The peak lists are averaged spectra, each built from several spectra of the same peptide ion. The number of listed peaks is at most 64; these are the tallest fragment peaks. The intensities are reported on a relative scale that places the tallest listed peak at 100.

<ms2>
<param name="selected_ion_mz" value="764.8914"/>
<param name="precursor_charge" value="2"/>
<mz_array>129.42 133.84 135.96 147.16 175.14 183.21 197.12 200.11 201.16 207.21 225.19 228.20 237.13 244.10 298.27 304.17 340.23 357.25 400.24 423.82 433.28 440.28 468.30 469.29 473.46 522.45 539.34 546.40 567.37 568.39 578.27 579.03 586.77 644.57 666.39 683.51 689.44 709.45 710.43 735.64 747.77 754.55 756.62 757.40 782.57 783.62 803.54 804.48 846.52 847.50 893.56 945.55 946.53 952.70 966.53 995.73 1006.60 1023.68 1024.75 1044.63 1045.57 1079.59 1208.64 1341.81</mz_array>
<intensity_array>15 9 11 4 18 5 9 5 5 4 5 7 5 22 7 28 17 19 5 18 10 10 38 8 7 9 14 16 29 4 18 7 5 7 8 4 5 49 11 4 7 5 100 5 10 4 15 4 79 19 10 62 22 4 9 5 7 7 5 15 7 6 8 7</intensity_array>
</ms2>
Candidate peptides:
1. QIDQVVHYLEER (99%)
Formula: C67H105N19O22 | Theoretical neutral mass: 1527.7682 Da | Share of listed intensity explained: 60% | Bond coverage: 10 of 11
Interpreted peaks: y1 = 175.14, y2 = 304.17, y3 = 433.28, y4 = 546.40, y5 = 709.45, y6 = 846.52, y6++ = 423.82, y7 = 945.55, y7++ = 473.46, y8 = 1044.63, y10++ = 644.57, b3 = 357.25, b6 = 683.51, b2-NH3 = 225.19, b3-NH3 = 340.23, b4-NH3 = 468.30, b5-NH3 = 567.37, b6-NH3 = 666.39, b7-NH3 = 803.54, b8-NH3 = 966.53, b9-NH3 = 1079.59, b10-NH3 = 1208.64, b4-NH3 iso1 = 469.29, b5-NH3 iso1 = 568.39, y5 iso1 = 710.43, b7-NH3 iso1 = 804.48, y6 iso1 = 847.50, y7 iso1 = 946.53, y8 iso1 = 1045.57

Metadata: Sample species: Zea mays. The experiment used HCD for fragmentation. MS2 resolution: low (0.5 m/z tolerance).